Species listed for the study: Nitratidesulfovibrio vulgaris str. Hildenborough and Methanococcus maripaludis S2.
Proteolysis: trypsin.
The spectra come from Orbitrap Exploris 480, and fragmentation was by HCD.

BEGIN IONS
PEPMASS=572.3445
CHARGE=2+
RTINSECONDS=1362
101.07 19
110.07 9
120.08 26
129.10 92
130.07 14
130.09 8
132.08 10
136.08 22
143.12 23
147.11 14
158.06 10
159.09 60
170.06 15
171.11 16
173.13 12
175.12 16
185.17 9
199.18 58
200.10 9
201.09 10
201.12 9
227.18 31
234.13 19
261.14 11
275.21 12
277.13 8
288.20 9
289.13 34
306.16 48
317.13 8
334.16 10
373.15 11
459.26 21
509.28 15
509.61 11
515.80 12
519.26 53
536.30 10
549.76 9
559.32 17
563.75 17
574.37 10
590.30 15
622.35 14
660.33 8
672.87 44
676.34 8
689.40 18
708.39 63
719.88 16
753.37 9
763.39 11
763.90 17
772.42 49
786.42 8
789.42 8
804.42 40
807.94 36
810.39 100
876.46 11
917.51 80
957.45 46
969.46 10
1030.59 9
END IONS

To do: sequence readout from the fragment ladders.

Charge 2+ and m/z 572.3445 put the neutral mass of the precursor at 1142.674 Da.

y series, read from the C-terminus, beginning at water plus a proton (19.018):
y1 147.11: +128.09 = K
y(n) 574.37: +427.26 = a gap, left open
y(n) 689.40: +115.03 = D
y(n) 804.42: +115.02 = D
y(n) 917.51: +113.09 = L/I
y(n) 1030.59: +113.08 = L/I
MH+ - last y ion: 113.09 = L/I

From these steps alone: LLLDD[gap 427.26]K. Read L as L or I.

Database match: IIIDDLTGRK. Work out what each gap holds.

427.26 Da is LTGR, whose residues add up to 427.254.
Its calculated mass is 1142.666 Da, and the precursor gives 1142.674.

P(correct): 99%
What each peak is: 129.10 y1-H2O; 130.09 y1-NH3; 147.11 y1; 199.18 a2; 227.18 b2; 459.26 y8++; 515.80 y9++; 574.37 y5; 689.40 y6; 786.42 y7-H2O; 804.42 y7; 917.51 y8; 1030.59 y9